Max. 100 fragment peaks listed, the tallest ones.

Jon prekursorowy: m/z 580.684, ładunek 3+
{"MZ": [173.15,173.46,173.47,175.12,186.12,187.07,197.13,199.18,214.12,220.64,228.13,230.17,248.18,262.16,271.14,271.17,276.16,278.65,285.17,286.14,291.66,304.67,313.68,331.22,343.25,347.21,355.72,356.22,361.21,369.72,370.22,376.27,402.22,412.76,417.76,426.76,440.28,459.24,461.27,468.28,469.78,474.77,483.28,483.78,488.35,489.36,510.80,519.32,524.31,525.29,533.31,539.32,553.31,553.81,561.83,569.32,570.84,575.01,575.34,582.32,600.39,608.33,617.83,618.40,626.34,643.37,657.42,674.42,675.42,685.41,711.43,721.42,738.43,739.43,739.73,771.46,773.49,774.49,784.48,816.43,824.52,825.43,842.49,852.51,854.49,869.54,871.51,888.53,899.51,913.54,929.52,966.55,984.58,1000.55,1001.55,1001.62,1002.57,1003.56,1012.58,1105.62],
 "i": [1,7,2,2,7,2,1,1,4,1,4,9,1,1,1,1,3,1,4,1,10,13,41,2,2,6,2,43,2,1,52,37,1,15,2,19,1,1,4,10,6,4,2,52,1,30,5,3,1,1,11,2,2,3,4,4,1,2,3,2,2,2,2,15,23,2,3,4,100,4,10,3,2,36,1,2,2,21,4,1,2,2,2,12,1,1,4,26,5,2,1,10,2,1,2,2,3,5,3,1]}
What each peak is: 675.42 = y4 | 483.78 = b7²⁺ | 370.22 = b5²⁺ | 313.68 = b4²⁺ | 376.27 = y1 | 739.43 = b5 | 489.36 = y2 | 888.53 = y6 | 626.34 = b4 | 774.49 = y5 | 426.76 = b6²⁺ | 618.40 = y3 | 304.67 = b4-H2O²⁺ | 852.51 = b6 | 533.31 = b8²⁺ | 966.55 = b7 | 711.43 = a5 | 468.28 = b2 | 230.17 = cleaved tag | 186.12 = int(NV-CO) | 228.13 = int(IN) | 871.51 = y6-NH3 | 561.83 = b9²⁺ | 285.17 = b3²⁺ | 569.32 = b3 | 474.77 = b7-H2O²⁺ | 214.12 = int(NV) | 276.16 = b3-H2O²⁺ | 553.81 = b9-NH3²⁺ iso1 | 575.34 = prec-NH3³⁺ iso1 | 721.42 = b5-H2O | 600.39 = y3-H2O | 361.21 = b5-H2O²⁺ | 824.52 = a6 | 331.22 = b1 | 187.07 = int(GE) | 553.31 = b9-NH3²⁺ | 575.01 = prec-NH3³⁺ | 617.83 = b10-NH3²⁺ | 1001.62 = y7 | 608.33 = b4-H2O | 417.76 = b6-H2O²⁺ | 286.14 = int(VGE) | 440.28 = a2 | 524.31 = b8-H2O²⁺ | 271.14 = int(NVG) | 1105.62 = b9-NH3
Interpretation: (+229.16)-THTGLINVGEIK(+229.16) (confidence 99%)
PTMs: a TMT 6/10/11-plex tag on the N-terminus and a TMT 6/10/11-plex tag on K12; Molecular formula: C72[13C]8H136N18[15N]2O22; Calculated mass: 1739.0347 Da; Explained intensity: 76%; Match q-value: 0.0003; Source protein: catechol O-methyltransferase (CTHT_0037350, G0S7X6); Species: Chaetomium thermophilum

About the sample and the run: Biological source: Thermochaetoides thermophila. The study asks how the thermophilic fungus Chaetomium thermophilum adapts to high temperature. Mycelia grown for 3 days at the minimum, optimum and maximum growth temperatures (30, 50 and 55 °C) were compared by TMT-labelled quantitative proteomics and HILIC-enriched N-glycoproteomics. Sample details: strain: CGMCC 3.17990; material: mycelium; medium: CCM medium; time: 3 days growth; temperature: 30, 50 and 55 °C mixed in one TMT set; fraction: 11. The protein sample was treated with trypsin for digestion. Tandem mass spectra were obtained on Q Exactive Plus by means of HCD fragmentation.